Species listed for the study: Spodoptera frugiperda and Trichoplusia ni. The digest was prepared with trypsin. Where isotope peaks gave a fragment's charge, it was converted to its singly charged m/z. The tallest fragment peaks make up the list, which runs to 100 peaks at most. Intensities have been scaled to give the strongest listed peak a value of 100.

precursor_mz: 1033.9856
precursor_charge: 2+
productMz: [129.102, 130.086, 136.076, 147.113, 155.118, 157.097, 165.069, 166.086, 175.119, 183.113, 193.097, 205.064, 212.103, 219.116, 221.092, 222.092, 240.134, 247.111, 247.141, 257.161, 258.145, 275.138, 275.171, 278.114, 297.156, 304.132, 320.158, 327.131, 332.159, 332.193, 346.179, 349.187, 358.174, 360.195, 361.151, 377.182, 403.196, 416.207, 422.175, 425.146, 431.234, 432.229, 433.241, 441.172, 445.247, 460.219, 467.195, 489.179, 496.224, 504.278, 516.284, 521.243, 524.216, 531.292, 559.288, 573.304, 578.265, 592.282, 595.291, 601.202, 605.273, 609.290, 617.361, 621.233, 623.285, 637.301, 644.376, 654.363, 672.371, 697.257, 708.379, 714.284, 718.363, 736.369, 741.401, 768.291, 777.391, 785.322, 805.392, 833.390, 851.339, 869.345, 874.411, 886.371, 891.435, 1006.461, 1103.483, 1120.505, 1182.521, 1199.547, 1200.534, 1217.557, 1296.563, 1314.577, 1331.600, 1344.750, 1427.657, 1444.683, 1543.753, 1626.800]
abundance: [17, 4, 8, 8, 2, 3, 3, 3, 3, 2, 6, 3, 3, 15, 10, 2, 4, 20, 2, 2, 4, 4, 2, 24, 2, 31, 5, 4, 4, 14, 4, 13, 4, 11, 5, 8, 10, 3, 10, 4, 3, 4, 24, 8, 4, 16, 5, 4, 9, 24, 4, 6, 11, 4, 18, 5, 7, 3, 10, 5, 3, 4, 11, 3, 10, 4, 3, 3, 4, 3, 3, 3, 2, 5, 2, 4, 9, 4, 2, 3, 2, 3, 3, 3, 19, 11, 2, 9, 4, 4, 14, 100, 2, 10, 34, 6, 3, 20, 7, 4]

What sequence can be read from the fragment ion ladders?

The precursor sits at m/z 1033.9856 with charge 2+, so the neutral mass is 2065.957 Da.

Reading from the C-terminal end, the y series starts at water plus a proton (19.018):
y1 147.113: +128.095 = K
y2 275.171: +128.058 = Q
y3 332.193: +57.022 = G
y4 433.241: +101.048 = T
y5 504.278: +71.037 = A
y6 617.361: +113.083 = L/I
y7 777.391: +160.030 = C(+57.02)
y8 891.435: +114.044 = N
y9 1006.461: +115.026 = D
y10 1120.505: +114.044 = N
y11 1217.557: +97.052 = P
y12 1331.600: +114.043 = N
y13 1444.683: +113.083 = L/I
y14 1543.753: +99.070 = V
Subtract the last y ion from the whole peptide (MH+): 523.21 = an unread stretch

Beginning at a proton (1.007), read the b ions from the N-terminus:
b2 221.092: +220.085 = a mass that would fit G + Y
b3 278.114: +57.022 = G
b4 377.182: +99.068 = V
b5 524.216: +147.034 = M(+15.99)
b6 623.285: +99.069 = V
b7 736.369: +113.084 = L/I

The steps fix (220.085 Da)GVM(ox)VLNPNDNC(cam)LATGQK, where a mass stands for residues that they leave open. Any L could be I.

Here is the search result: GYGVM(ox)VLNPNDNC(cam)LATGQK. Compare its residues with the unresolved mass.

Gap 220.085 -> GY (220.085)
Total: 2065.956 Da calculated, 2065.957 Da from the precursor.

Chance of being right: 99%
Labelled peaks: y1-H2O (129.10), y1-NH3 (130.09), immonium Y (136.08), y1 (147.11), internal-GV (157.10), a2 (193.10), internal-NP (212.10), internal-VM(ox)-CO (219.12), b2 (221.09), internal-VM(ox) (247.11), y2-H2O (257.16), y2-NH3 (258.15), y2 (275.17), b3 (278.11), internal-GVM(ox) (304.13), internal-YGV (320.16), internal-PND (327.13), y3 (332.19), internal-VM(ox)V (346.18), a4 (349.19), internal-ATGQ (358.17), internal-M(ox)VL (360.20), b4 (377.18), y4 (433.24), internal-NPND (441.17), b5-CH4SO (460.22), internal-YGVM(ox) (467.20), a5 (496.22), y5 (504.28), b5 (524.22), b6-CH4SO (559.29), a6 (595.29), internal-PNDNC(cam) (601.20), b6-H2O (605.27), y6 (617.36), b6 (623.29), b7-CH4SO (672.37), a7 (708.38), internal-PNDNC(cam)L (714.28), b7-H2O (718.36), b7 (736.37), y7 (777.39), b8-NH3 (833.39), y8-NH3 (874.41), y8 (891.44), y9 (1006.46), y10-NH3 (1103.48), y10 (1120.51), y11-H2O (1199.55), y11-NH3 (1200.53), y11 (1217.56), y12-NH3 (1314.58), y12 (1331.60), y13-NH3 (1427.66), y13 (1444.68), y14 (1543.75), y15-CH4SO (1626.80)